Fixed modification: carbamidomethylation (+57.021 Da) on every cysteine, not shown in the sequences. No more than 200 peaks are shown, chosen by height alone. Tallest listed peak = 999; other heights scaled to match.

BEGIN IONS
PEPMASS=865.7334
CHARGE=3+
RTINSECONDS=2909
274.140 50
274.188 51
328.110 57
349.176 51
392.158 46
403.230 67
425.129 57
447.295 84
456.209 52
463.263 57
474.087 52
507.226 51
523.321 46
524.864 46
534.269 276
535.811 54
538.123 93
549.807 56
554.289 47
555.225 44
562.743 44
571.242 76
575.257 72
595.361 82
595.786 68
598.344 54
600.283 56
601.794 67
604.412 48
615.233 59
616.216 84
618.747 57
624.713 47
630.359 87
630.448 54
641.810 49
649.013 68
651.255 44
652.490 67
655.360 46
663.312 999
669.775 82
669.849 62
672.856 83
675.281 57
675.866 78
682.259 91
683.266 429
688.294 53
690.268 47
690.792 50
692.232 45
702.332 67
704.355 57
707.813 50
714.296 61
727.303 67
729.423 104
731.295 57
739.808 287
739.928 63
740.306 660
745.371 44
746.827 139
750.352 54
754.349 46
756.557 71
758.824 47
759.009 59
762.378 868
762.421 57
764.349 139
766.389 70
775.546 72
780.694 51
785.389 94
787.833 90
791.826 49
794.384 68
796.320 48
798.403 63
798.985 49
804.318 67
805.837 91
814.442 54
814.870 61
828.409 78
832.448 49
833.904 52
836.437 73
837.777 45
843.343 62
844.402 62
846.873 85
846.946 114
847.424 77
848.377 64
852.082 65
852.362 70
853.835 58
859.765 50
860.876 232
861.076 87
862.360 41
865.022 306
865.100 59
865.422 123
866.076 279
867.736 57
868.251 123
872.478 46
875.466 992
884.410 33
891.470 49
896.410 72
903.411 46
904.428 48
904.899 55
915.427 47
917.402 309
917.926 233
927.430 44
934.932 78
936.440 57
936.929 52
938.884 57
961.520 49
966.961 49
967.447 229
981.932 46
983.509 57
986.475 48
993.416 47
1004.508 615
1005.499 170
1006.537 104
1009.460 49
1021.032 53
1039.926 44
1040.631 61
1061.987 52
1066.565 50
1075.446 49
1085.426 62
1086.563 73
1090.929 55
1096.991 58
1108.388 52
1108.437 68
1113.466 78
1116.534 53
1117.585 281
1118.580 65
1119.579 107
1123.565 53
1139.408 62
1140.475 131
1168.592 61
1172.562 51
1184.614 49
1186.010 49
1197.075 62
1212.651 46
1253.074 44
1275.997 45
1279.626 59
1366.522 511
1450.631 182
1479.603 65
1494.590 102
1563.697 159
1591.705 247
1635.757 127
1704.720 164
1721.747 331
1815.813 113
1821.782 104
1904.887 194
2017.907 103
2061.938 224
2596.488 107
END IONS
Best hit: LNKCDM[+15.9949]VDDEELLELVEMEVR, highly likely, 90%
Matched intensity: 33%
Cleavages seen: 10 of 20
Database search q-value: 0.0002
Protein: Elongation factor Tu (tufA, P0A6N3)
Location: 135-155
Observed mass: 2594.178 Da
Peptide ends: one end was not made by the enzyme
Residues whose order the peaks leave open: L1-E10, V20-R21
Peak identities: 274.188 y(2) | 403.230 y(3) | 534.269 y(4) | 618.747 b(10)²⁺ | 663.312 y(5) | 683.266 b(11)²⁺ | 731.295 b(12)-NH3²⁺ | 739.808 b(12)²⁺ | 762.378 y(6) | 787.833 b(13)-NH3²⁺ | 844.402 parent-CH4SO³⁺ | 852.362 b(14)-NH3²⁺ | 860.876 b(14)²⁺ | 875.466 y(7) | 966.961 b(16)²⁺ | 1004.508 y(8) | 1096.991 b(18)²⁺ | 1117.585 y(9) | 1118.580 y(9)+i | 1212.651 y(10)-H2O | 1563.697 a(13) | 1591.705 b(13) | 1815.813 b(15)-H2O | 2061.938 b(17)

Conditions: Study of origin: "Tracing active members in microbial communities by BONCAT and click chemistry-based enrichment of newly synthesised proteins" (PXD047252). Organisms in this study: Saccharomyces cerevisiae and Escherichia coli str. K-12 substr. W3110. The study develops a workflow to enrich newly synthesised proteins labelled by BONCAT (azidohomoalanine) using click chemistry and streptavidin affinity capture for metaproteomics. It was tested on a mixture of AHA-labelled E. coli shifted from glucose to lactose and unlabelled yeast. It was then applied to a laboratory biogas reactor community shifted from glucose to ethanol. Sample details: extract: newly synthesised protein eluate (amino acid-blocked streptavidin beads). The proteins underwent trypsin digestion. These spectra were measured on Bruker Daltonics timsTOF series.